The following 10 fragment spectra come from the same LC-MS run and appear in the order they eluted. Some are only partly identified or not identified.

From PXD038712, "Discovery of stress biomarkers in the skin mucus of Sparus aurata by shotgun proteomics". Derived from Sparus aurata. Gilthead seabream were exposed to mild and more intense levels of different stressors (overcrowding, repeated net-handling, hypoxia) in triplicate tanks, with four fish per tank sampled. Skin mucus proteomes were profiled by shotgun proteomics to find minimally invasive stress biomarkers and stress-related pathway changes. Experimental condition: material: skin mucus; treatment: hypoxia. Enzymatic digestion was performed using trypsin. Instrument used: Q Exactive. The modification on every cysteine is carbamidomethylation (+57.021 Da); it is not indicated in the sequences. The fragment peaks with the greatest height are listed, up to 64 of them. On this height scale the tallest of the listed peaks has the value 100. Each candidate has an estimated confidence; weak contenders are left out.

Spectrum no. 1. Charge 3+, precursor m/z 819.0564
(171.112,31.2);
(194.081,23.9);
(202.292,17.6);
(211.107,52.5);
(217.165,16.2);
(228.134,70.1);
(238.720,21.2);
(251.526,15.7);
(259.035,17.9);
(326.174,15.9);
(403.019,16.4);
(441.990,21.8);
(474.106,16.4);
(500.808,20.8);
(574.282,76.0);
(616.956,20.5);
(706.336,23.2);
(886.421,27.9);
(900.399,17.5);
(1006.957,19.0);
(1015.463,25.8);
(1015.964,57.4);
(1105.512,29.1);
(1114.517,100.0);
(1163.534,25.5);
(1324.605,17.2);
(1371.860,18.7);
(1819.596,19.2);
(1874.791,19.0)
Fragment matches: 574.282: y5+; 886.421: y8+; 1015.463: y18++; 1114.517: y20++; 228.134: b2+; 1006.957: y18-NH3++; 1105.512: y20-H2O++; 211.107: b2-NH3+; 1015.964: y18++ 13C
Leading candidate: VQPTPQTRENMAESPNTPNTDK, toss-up, 60%
Observed mass: 2454.147 Da

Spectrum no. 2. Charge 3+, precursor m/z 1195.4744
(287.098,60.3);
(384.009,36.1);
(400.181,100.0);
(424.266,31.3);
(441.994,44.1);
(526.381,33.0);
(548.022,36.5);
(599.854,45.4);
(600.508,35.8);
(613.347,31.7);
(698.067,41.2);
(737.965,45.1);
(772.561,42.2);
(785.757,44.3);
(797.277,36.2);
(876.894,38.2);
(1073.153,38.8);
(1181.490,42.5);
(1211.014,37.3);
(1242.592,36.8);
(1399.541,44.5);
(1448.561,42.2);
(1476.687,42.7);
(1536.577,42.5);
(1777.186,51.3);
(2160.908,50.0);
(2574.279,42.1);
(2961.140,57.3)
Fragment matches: 876.894: y16++; 1181.490: y21++; 1536.577: y26++; 400.181: b4+; 1476.687: y13-H2O+; 287.098: int. NDG
Leading candidate: INDGICDCCDTTDEYNSGAACQNTCRELGSK, toss-up, 60%
Observed mass: 3583.401 Da

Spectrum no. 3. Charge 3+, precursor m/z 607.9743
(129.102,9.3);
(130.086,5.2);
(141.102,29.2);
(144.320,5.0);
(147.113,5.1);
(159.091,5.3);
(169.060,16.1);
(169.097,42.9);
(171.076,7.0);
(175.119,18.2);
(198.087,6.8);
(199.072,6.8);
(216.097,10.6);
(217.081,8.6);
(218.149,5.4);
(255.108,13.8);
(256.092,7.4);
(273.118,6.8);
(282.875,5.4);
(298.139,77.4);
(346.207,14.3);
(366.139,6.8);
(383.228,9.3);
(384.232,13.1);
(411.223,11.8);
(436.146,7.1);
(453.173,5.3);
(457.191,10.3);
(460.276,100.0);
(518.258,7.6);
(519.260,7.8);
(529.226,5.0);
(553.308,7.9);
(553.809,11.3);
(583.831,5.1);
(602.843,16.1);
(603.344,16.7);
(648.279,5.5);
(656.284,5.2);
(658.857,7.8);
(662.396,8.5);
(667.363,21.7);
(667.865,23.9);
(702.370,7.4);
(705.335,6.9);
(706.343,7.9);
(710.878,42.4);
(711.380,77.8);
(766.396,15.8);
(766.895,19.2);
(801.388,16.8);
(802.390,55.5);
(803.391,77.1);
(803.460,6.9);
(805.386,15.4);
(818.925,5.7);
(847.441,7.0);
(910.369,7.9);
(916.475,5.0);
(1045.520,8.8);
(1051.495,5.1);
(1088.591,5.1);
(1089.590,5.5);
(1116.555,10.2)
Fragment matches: 175.119: y1+; 662.396: y5+; 460.276: y7++; 553.308: y9++; 602.843: y10++; 667.363: y11++; 710.878: y12++; 384.232: y3-H2O+; 1088.591: y9-NH3+; 702.370: y12-NH3++; 766.396: y13-NH3++; 169.060: b2-H2O+; 256.092: b3-H2O+; 255.108: int. GSQ-H2O; 273.118: int. GSQ; 603.344: y10++ 13C; 667.865: y11++ 13C; 766.895: y13-NH3++ 13C; 1089.590: y9-NH3+ 13C
Leading candidate: EGSQSEVADTRLFQVR, very likely, 90%
Error: -0.3 ppm; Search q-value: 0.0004; Protein match: Gelsolin (GSN, A0A671U3D8); Observed mass: 1820.901 Da

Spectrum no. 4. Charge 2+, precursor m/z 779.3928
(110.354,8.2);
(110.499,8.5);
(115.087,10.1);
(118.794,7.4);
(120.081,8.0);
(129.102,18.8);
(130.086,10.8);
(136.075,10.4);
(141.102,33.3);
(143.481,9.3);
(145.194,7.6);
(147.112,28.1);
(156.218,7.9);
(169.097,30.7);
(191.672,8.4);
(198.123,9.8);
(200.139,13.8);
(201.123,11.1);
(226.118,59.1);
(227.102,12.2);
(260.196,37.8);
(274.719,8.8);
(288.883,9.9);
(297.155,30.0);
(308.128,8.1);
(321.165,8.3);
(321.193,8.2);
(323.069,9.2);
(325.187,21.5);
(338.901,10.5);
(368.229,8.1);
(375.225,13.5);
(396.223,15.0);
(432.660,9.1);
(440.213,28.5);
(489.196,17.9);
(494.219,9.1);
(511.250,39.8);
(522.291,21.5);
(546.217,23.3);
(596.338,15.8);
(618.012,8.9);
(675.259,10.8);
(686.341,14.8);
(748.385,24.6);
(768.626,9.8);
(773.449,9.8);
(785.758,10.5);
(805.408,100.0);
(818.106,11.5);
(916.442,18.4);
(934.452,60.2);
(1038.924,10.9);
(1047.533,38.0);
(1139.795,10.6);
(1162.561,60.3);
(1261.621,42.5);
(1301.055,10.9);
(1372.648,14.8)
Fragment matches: 147.112: y1+; 260.196: y2+; 375.225: y3+; 522.291: y4+; 748.385: y6+; 805.408: y7+; 934.452: y8+; 1047.533: y9+; 1162.561: y10+; 1261.621: y11+; 169.097: b2+; 297.155: b3+; 396.223: b4+; 511.250: b5+; 129.102: y1-H2O+; 130.086: y1-NH3+; 916.442: y8-H2O+; 1372.648: y12-NH3+; 686.341: y12-H2O++; 494.219: b5-NH3+; 141.102: a2+; 368.229: a4+; 198.123: int. PQ-CO; 226.118: int. PQ; 227.102: int. PE; 325.187: int. PQV; 440.213: int. PQVD; 489.196: int. PEFD; 120.081: immonium F
Leading candidate: APQVDIEGPEFDIK, near certain, 99%
Error: -0.8 ppm; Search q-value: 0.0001; Protein match: AHNAK nucleoprotein (AHNAK, A0A671VWS5); Observed mass: 1556.771 Da

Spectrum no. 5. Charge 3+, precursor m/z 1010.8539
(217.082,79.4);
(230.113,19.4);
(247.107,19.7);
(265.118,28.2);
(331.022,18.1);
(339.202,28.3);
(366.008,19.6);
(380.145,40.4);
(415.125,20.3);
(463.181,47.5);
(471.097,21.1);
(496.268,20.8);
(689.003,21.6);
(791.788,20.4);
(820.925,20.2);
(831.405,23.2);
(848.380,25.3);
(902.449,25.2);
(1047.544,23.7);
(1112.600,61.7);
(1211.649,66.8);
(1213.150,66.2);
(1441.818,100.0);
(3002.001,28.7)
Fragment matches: 1441.818: y14+; 1112.600: y21++; 1211.649: y23++; 217.082: b2+; 380.145: b3+; 463.181: b4-H2O+; 230.113: int. TQ; 247.107: int. YT-H2O; 265.118: int. YT; 339.202: int. PIQ
Leading candidate: SEYTQPTPIQCQGVPIALSGRDMIGIAK, toss-up, 60%
Observed mass: 3029.540 Da

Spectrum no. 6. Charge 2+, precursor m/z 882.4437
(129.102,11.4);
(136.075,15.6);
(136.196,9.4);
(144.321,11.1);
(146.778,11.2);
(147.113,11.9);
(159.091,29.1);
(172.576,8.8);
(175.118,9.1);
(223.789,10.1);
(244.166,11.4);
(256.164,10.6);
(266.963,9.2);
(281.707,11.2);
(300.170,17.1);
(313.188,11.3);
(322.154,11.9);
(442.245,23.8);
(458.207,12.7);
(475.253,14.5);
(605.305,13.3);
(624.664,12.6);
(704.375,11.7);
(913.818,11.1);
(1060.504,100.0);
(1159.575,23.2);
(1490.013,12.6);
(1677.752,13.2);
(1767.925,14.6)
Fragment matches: 147.113: y1+; 475.253: y4+; 1060.504: y9+; 1159.575: y10+; 256.164: b3+; 442.245: b4+; 605.305: b5+; 704.375: b6+; 129.102: y1-H2O+; 300.170: int. LW; 458.207: int. PCSL; 136.075: immonium Y; 159.091: immonium W
Leading candidate: AALWYVPCSLQNVDK, very likely, 90%
Error: +0.9 ppm; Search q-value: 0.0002; Protein match: palmitoyl-CoA hydrolase (ACOT7, A0A671TJ46); Observed mass: 1762.873 Da

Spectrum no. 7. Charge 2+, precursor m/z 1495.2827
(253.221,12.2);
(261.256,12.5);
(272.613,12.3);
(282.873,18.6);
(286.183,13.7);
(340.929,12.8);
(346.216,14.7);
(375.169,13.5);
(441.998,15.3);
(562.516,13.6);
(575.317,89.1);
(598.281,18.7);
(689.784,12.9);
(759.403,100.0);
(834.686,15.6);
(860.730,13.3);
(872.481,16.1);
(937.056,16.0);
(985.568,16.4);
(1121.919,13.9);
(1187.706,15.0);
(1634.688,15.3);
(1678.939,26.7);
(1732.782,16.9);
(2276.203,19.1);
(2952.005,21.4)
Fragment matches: 575.317: y5+; 759.403: y7+; 872.481: y8+; 985.568: y9+; 1678.939: y16+; 2276.203: y22+; 375.169: b3+; 598.281: int. PKDDAA
Leading candidate: TLCPELPKDDAAPADLSPILLPSPPAYK, very likely, 90%
Error: -0.3 ppm; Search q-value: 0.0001; Protein match: Transketolase (TKTL2, A0A671USA3); Observed mass: 2988.551 Da

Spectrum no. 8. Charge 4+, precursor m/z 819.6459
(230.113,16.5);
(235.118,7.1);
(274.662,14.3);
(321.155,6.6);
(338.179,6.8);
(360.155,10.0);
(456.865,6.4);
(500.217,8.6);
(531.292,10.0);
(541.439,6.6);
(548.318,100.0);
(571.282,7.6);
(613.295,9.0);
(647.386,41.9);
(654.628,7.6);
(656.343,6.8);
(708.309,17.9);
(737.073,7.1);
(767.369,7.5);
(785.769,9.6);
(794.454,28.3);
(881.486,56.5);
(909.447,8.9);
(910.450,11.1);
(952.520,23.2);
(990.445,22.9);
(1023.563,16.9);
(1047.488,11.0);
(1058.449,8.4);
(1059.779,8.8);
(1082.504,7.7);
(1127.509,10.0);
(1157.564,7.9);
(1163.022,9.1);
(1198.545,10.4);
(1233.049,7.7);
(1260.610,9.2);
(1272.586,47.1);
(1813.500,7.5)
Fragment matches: 338.179: y2+; 548.318: y4+; 274.662: y4++; 647.386: y5+; 794.454: y6+; 881.486: y7+; 952.520: y8+; 1023.563: y9+; 1198.545: y20++; 767.369: b7+; 1157.564: b10+; 1272.586: b11+; 990.445: b17++; 321.155: y2-NH3+; 531.292: y4-NH3+; 1233.049: b22-NH3++; 230.113: int. AAS; 235.118: int. PH; 360.155: int. PFD; 708.309: int. PHNPFD
Leading candidate: TLTDAHQLNYDPHNPFDLCAASFVPLYR, very likely, 90%
Error: +1.2 ppm; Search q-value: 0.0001; Protein match: Coatomer subunit alpha (COPA, A0A671W9R9); Observed mass: 3274.554 Da

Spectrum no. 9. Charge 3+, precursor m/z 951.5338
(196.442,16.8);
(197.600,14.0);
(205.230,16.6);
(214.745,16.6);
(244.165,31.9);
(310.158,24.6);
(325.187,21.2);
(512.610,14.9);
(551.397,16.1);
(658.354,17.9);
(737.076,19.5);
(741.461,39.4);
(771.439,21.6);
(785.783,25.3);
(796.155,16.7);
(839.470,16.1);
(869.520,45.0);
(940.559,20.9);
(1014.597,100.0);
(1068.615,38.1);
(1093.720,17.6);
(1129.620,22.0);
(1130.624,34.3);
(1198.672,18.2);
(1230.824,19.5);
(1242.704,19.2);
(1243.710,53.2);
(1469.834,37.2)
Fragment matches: 244.165: y2+; 1014.597: y9+; 1129.620: y10+; 1242.704: y11+; 1469.834: y14+; 741.461: b7+; 869.520: b8+; 940.559: b9+; 1068.615: b10+; 325.187: int. PNL; 658.354: int. PNLSVF
Leading candidate: TSGLRLLQAQESVGGILDPNLSVFLPK, very likely, 90%
Error: -0.4 ppm; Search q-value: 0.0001; Protein match: Desmoplakin b (LOC115591463, A0A671W225); Observed mass: 2851.580 Da

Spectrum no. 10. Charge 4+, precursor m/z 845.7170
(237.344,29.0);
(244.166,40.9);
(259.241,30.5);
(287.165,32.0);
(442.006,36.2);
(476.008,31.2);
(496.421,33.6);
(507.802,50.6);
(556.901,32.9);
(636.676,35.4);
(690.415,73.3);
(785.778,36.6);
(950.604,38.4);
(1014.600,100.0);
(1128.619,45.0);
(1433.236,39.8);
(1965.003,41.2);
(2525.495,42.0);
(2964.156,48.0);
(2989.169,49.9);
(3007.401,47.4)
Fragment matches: 244.166: y2+; 690.415: y6+; 1014.600: y9+; 507.802: y9++
Leading candidate: GLIDETTGLRLLQAQDSVGGILDPNLSVFLPK, toss-up, 60%
Observed mass: 3378.839 Da